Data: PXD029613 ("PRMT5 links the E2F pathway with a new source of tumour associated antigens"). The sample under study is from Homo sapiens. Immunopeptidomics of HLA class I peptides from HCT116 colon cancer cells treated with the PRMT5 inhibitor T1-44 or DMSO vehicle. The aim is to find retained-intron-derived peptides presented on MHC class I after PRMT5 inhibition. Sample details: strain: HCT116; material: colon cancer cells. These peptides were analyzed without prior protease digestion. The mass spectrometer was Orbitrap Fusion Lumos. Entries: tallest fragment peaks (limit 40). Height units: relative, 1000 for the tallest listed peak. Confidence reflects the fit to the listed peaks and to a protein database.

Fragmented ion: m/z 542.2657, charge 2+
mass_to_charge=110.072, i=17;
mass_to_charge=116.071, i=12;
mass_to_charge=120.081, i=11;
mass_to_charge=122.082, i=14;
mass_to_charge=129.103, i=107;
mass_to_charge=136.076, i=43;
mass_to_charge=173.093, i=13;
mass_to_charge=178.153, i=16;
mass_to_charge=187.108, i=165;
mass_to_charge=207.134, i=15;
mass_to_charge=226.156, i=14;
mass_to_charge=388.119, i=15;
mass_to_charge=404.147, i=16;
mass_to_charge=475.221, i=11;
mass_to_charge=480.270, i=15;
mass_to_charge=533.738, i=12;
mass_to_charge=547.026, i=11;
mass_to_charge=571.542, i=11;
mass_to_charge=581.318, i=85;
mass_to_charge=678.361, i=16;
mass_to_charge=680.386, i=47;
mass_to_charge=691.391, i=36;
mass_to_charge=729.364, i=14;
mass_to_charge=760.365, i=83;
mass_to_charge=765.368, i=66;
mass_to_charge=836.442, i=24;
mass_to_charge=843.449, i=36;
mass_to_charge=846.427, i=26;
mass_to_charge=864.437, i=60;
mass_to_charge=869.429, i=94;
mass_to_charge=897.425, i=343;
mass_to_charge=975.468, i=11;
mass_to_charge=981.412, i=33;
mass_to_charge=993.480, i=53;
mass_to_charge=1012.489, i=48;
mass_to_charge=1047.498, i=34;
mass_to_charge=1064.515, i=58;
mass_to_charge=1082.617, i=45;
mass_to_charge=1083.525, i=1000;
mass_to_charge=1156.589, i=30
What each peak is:
* 187.108 = y2+
* 480.270 = y4+
* 581.318 = y5+
* 680.386 = y6+
* 843.449 = y7+
* 404.147 = b3+
* 760.365 = b6+
* 897.425 = b7+
* 869.429 = a7+
* 1083.525 = prec+
* 110.072 = Imm-H
* 136.076 = Imm-Y
Proposed peptides:
1. (-17.03)-QEYVTRHPA (0.99)
Modifications: cyclisation to pyroglutamate on the N-terminus
Chemical formula: C48H70N14O15
Calculated mass: 1082.5145 Da
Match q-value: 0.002
Source protein: Peroxisomal membrane protein PEX16 (PEX16, Q9Y5Y5)
Observed mass: 1082.517 Da